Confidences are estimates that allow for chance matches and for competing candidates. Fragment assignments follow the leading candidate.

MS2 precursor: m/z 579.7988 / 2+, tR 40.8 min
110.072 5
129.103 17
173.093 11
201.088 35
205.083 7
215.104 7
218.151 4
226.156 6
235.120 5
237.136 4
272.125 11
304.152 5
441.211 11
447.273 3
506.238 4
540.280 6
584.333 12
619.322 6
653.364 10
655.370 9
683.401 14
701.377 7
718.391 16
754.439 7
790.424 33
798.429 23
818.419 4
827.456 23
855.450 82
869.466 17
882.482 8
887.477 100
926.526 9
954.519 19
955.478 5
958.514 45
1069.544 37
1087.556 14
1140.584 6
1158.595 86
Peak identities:
205.083: y2 +DA
304.152: y3 +V
441.211: y4 +H
540.280: y5 +V
653.364: y6 +L
790.424: y7 +H
887.477: y8 +P
958.514: y9 +A
1087.556: y10 +E
201.088: b2 +AE
272.125: b3 +A
506.238: b5 +PH
619.322: b6 +L
718.391: b7 +V
855.450: b8 +H
954.519: b9 +V
1069.544: b10 +D
869.466: y8-H2O
173.093: a2
827.456: a8
926.526: a9
1158.595: precursor
215.104: internal VD
235.120: internal PH
237.136: internal VH
447.273: internal PHLV
584.333: internal PHLVH
683.401: internal PHLVHV
110.072: immonium H
Ranked matches:
#1 AEAPHLVHVDA (firm)
Theoretical neutral mass: 1157.5829 Da
Precursor error: +0.1 ppm
Matched intensity: 87%
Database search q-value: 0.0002
Protein: Alpha-L-iduronidase (IDUA, P35475)
Species: Homo sapiens
Order not shown by the fragments: none

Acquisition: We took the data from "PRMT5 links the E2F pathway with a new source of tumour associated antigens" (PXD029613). Sample organism: Homo sapiens. Recorded for this sample: strain: HCT116; material: colon cancer cells. These are peptides measured without any protease digest. Measurements were performed with Orbitrap Fusion Lumos as the instrument.